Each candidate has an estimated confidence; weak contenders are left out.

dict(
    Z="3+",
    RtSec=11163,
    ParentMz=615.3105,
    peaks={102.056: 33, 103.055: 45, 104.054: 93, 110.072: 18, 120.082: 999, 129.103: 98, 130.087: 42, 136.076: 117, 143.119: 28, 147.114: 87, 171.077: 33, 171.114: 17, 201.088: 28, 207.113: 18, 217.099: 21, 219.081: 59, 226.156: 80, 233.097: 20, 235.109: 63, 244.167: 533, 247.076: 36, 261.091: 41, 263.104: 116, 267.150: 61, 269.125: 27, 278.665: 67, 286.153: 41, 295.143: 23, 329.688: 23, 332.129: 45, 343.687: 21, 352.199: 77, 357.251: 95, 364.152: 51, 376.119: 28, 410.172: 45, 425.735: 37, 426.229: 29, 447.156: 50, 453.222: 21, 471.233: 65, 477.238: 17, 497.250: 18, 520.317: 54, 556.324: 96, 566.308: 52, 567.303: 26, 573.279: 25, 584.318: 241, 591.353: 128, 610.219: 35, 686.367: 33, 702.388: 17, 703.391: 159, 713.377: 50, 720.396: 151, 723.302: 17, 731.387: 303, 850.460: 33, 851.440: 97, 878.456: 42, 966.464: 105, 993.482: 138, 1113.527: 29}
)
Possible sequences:
#1 ERQGLFFDMEAYLPK (prob. 0.99)
Mods: none; Formula: C85H126N20O24S; Monoisotopic mass: 1842.8975 Da; Precursor mass error: +6.6 ppm; Explained intensity: 90%; From protein: Transmembrane protein 120A (TMEM120A, Q9BXJ8); Protein's organism: Homo sapiens; Stretches of unproven order: E1-R2, Q3-G4
Ions assigned: a1+ = 102.056 | M immonium = 104.054 | F immonium = 120.082 | y1-H2O+ = 129.103 | y1-NH3+ = 130.087 | Y immonium = 136.076 | internal-GL-CO = 143.119 | y1+ = 147.114 | internal-GL = 171.114 | internal-EA = 201.088 | internal-AY-CO = 207.113 | internal-DM-CO = 219.081 | y2-H2O+ = 226.156 | internal-ME-CO = 233.097 | internal-AY = 235.109 | y2+ = 244.167 | internal-DM = 247.076 | internal-ME = 261.091 | internal-FD = 263.104 | internal-FF-CO = 267.150 | b2-NH3+ = 269.125 | b2+ = 286.153 | internal-FF = 295.143 | internal-MEA = 332.129 | y3+ = 357.251 | internal-EAY = 364.152 | internal-DME = 376.119 | internal-FFD = 410.172 | internal-DMEA = 447.156 | b4-H2O+ = 453.222 | b4+ = 471.233 | internal-EAYL = 477.238 | b8++ = 497.250 | y4+ = 520.317 | a5+ = 556.324 | b5-H2O+ = 566.308 | b5+ = 584.318 | y5+ = 591.353 | y6-H2O+ = 702.388 | a6+ = 703.391 | b6-H2O+ = 713.377 | y6+ = 720.396 | b6+ = 731.387 | a7+ = 850.460 | y7+ = 851.440 | b7+ = 878.456 | y8+ = 966.464 | b8+ = 993.482 | y9+ = 1113.527

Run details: Derived from Homo sapiens. Recorded for this sample: method: Q Exactive, LC-MS/MS. Digested with trypsin. For these spectra the fragmentation method was HCD.